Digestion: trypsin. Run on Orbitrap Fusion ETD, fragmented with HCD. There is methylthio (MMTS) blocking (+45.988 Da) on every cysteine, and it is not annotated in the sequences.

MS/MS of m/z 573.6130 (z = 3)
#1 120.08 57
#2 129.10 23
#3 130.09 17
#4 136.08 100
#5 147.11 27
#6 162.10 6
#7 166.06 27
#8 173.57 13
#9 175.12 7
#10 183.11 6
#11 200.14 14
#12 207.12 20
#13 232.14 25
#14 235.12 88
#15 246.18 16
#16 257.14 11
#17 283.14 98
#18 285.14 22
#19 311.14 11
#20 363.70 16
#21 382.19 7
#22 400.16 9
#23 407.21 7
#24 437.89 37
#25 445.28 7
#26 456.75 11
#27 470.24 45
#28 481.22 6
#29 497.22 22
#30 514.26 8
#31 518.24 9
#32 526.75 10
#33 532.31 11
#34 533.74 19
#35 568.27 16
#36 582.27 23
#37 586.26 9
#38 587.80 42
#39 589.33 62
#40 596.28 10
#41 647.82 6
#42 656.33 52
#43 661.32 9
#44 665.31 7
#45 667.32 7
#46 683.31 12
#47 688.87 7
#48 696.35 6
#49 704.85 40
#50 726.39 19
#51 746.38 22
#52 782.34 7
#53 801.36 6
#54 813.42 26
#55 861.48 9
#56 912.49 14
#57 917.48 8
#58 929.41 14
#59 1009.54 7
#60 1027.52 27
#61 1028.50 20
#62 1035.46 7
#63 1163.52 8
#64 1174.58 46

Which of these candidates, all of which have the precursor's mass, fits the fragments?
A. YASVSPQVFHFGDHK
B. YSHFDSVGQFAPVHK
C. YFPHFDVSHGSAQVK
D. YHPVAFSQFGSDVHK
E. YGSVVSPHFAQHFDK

YFPHFDVSHGSAQVK, choice C. A count of matched b and y ions gives 1 for A, 1 for B, 18 for C, 2 for D and 1 for E.

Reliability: 0.99
Peak annotations:
120.08 → imm F
129.10 → y(1)-H2O
130.09 → y(1)-NH3
136.08 → imm Y
147.11 → y(1)
207.12 → internal PH-CO
235.12 → internal PH
246.18 → y(2)
257.14 → internal HF-CO
283.14 → a(2)
285.14 → internal HF
311.14 → b(2)
363.70 → y(7)++
382.19 → internal FPH
400.16 → internal HFD
407.21 → y(8)++
437.89 → y(12)+++
445.28 → y(4)
456.75 → y(9)++
470.24 → y(13)+++
497.22 → internal PHFD
514.26 → y(10)++
532.31 → y(5)
587.80 → y(11)++
589.33 → y(6)
596.28 → internal PHFDV
647.82 → y(12)-NH3++
656.33 → y(12)++
683.31 → internal PHFDVS
704.85 → y(13)++
726.39 → y(7)
813.42 → y(8)
912.49 → y(9)
1027.52 → y(10)
1174.58 → y(11)